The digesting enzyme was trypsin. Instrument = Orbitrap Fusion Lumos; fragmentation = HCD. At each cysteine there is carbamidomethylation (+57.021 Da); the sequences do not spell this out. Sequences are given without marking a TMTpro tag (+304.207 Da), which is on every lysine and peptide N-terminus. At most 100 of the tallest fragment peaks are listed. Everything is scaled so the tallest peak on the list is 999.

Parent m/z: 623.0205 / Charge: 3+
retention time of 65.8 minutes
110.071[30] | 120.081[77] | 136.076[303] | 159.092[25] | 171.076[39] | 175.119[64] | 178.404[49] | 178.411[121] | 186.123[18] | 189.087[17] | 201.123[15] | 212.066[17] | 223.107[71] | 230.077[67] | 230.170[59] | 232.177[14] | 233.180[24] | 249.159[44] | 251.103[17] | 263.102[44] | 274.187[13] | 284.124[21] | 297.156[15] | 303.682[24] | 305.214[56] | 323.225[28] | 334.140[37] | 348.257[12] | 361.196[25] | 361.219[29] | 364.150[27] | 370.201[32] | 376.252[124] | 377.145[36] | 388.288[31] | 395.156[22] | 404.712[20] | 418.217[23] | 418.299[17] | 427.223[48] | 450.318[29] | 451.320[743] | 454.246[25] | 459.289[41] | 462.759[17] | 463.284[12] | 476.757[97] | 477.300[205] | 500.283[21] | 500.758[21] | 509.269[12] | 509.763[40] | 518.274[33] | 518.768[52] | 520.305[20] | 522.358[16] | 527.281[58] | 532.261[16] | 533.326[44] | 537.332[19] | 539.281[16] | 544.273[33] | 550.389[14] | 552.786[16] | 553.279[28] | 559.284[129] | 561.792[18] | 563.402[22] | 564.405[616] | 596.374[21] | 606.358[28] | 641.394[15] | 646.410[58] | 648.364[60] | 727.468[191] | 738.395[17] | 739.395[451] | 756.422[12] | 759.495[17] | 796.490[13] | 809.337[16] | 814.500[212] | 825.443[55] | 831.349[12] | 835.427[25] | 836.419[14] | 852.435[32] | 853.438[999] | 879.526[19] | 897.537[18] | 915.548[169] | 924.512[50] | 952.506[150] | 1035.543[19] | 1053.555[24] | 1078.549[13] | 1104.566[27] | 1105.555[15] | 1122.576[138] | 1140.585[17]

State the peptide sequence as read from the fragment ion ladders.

The precursor appears at m/z 623.0205 with charge 3+; its neutral mass is 1866.040 Da.

Start at 19.018 (water plus a proton) and follow the y series from the C-terminus:
y1 451.320: +432.302 = K(+304.21)
y2 564.405: +113.085 = L/I
y3 727.468: +163.063 = Y
y4 814.500: +87.032 = S
y5 915.548: +101.048 = T
From the last y ion up to MH+: 951.50 = unidentified residues

b ions in order from the N-terminus, measured from a proton (1.007):
b1 376.252: +375.245 = A with the terminal +304.21
b2 477.300: +101.048 = T
b4 739.395: +262.095 = a gap that fits D + F, or M + M (order open)
b5 853.438: +114.043 = N
b6 952.506: +99.068 = V
b7 1053.555: +101.049 = T
b8 1140.585: +87.030 = S
Last b ion to MH+ minus water: 708.45 = unidentified residues

Together the steps give AT<gap 262.095>NVTSYLK, with each open stretch written as its mass. L is written for L/I.

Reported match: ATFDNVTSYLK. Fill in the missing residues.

262.095 = FD (calculated 262.095)
The peptide's calculated mass is 1866.038 Da.

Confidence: confident, 99%
Ions assigned: immonium F (120.081), immonium Y (136.076), internal-TS-H2O (171.076), internal-TS (189.087), internal-VT (201.123), internal-SY-CO (223.107), internal-DN (230.077), internal-SY (251.103), internal-FD (263.102), whole tag (305.214), a1+ (348.257), internal-TFD (364.150), b1+ (376.252), internal-FDN (377.145), y1+ (451.320), b2-H2O+ (459.289), b2+ (477.300), y2+ (564.405), a3+ (596.374), b3-H2O+ (606.358), y3+ (727.468), b4+ (739.395), y4-H2O+ (796.490), y4+ (814.500), a5+ (825.443), b5-H2O+ (835.427), b5-NH3+ (836.419), b5+ (853.438), y5-H2O+ (897.537), y5+ (915.548), a6+ (924.512), b6+ (952.506), b7-H2O+ (1035.543), b7+ (1053.555), b8-H2O+ (1122.576), b8+ (1140.585)